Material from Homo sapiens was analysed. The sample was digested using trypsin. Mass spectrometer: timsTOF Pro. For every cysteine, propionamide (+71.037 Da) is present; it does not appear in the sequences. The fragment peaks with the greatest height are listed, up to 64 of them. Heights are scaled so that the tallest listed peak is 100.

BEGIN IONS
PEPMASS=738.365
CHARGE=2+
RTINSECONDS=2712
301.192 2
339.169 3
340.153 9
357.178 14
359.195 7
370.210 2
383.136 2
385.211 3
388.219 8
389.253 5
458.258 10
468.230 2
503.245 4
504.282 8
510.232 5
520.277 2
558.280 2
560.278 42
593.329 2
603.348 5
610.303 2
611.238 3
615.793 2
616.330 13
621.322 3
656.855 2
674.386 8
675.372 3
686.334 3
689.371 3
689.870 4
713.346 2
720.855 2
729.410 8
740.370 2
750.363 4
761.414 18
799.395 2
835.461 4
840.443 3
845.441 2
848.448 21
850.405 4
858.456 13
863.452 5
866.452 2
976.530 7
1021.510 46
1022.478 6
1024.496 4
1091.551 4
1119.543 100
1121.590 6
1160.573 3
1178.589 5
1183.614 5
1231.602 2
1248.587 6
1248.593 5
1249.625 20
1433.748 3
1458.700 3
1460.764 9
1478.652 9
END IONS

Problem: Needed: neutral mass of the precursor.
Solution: M = (m/z − 1.00728) × 2 = 1474.715 Da.

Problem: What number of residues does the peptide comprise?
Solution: The peptide has 13 residues.

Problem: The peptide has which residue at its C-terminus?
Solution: R = arginine.

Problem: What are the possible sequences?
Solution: NLEPCSSAVDTLR (prob. 99%)

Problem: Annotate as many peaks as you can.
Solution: b3-18 at 339.169, b3-17 at 340.153, b3 at 357.178, y3 at 389.253, y9-17^2+ at 503.245, y4 at 504.282, y10^2+ at 560.278, y5 at 603.348, y11-18^2+ at 615.793, y6 at 674.386, y7 at 761.414, y8 at 848.448, y9 at 1022.478, y10 at 1119.543, y11 at 1248.587

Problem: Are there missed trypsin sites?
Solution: No missed sites.

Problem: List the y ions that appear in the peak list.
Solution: y3, y4, y5, y6, y7, y8, y9, y10 and y11.

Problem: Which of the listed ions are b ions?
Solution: b3.